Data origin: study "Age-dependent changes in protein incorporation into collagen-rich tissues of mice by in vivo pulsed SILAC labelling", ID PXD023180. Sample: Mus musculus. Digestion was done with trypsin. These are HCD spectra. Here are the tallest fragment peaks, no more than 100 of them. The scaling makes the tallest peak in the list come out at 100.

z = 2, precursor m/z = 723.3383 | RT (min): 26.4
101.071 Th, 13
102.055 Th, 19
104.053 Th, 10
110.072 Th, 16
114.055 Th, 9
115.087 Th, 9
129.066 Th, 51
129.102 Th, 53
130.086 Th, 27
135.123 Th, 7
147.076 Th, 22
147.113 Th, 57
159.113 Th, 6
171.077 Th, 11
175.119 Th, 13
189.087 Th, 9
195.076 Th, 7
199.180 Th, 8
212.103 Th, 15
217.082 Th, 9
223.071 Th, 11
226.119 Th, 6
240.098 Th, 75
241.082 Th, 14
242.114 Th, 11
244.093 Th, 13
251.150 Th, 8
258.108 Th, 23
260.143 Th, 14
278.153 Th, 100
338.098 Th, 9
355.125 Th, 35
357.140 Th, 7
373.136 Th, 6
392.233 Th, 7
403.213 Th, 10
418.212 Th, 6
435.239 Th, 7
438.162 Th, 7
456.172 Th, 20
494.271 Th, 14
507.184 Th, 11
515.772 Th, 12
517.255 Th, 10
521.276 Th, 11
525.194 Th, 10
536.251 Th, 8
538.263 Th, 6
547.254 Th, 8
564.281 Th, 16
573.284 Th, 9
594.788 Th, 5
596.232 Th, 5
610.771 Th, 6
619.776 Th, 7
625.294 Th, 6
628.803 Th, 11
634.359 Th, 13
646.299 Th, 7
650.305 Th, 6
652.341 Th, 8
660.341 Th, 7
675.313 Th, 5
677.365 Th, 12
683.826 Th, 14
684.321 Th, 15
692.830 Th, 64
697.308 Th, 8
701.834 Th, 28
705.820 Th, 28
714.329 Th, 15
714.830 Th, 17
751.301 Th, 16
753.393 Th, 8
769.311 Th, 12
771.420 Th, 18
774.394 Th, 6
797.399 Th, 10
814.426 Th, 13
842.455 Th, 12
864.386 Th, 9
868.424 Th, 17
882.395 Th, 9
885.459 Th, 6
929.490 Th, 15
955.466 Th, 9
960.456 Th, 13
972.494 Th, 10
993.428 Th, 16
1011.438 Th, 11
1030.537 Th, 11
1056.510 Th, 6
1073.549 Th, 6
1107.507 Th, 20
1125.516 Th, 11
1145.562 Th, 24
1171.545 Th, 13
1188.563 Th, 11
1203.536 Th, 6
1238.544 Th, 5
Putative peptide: EQDTSAHLER(cit)MK (90%)
Modified residues: citrullination on R10
Formula: C58H96N18O23S
Calculated monoisotopic mass: 1444.6616 Da
Precursor mass error: +0.3 ppm
Bonds covered: 10 of 11
Precursor neutral mass: 1444.662 Da
What each peak is:
y1 147.113
y2 278.153
y3 435.239
y4 564.281
y5 677.365
y6 814.426
y7 885.459
y8 972.494
y9 1073.549
y10 1188.563
y10 2+ 594.788
b2 258.108
b3 373.136
b7 769.311
b8 882.395
b9 1011.438
y1-H2O 129.102
y1-NH3 130.086
y2-H2O 260.143
y3-NH3 418.212
y4-NH3 547.254
y5-NH3 660.341
y6-NH3 797.399
y8-NH3 955.466
y9-NH3 1056.510
y10-NH3 1171.545
y11-NH3 2+ 650.305
b2-H2O 240.098
b2-NH3 241.082
b3-H2O 355.125
b4-H2O 456.172
b7-H2O 751.301
b8-H2O 864.386
b9-H2O 993.428
a1 102.055
p-H2O 2+ 714.329
p-NH3 2+ 714.830
internal TS-H2O 171.077
internal TS 189.087
internal DT 217.082
internal QD 244.093
internal HL 251.150
imm(Q) 101.071
imm(M) 104.053
imm(H) 110.072